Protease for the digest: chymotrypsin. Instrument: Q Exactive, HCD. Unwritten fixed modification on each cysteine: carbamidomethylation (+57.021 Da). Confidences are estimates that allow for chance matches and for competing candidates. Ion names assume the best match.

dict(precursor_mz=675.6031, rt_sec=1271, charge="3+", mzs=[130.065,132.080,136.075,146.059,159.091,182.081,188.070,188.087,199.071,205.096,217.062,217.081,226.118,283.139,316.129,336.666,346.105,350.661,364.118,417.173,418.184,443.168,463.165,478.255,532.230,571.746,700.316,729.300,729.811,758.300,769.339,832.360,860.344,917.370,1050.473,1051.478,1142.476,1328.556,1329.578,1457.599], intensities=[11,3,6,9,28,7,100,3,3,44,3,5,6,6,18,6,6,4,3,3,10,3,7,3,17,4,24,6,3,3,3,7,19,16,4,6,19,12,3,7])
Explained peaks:
ion	m/z
y1 +W	205.096
b3 +TCR	418.184
b4 +N	532.230
b6 +PA	700.316
b6(2+)	350.661
b7 +C	860.344
b8 +G	917.370
b10 +PQ	1142.476
b10(2+)	571.746
b11 +W	1328.556
b12 +E	1457.599
b12(2+)	729.300
y2-H2O	316.129
int(SE-H2O)	199.071
int(SE)	217.081
int(PQ)	226.118
int(NPA)	283.139
int(EM[Oxidation]S-H2O)	346.105
int(EM[Oxidation]S)	364.118
int(NPAC)	443.168
int(WEM[Oxidation])	463.165
imm W	159.091
Putative peptide: TCRNPACGPQWEM[Oxidation]SEW
ID confidence: high, 99%
Runners-up: -
Molecular formula: C84H121N25O28S3
Monoisotopic mass: 2023.7975 Da
Intensity explained: 59%
Backbone bonds with an ion: 9 of 15
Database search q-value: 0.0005
Protein: ADAMTS-like protein 2 (Adamtsl2, Q7TSK7)
Position in protein: 685-700
Organism: Mus musculus
Neutral mass: 2023.787 Da
Peptide ends: one end was not made by the enzyme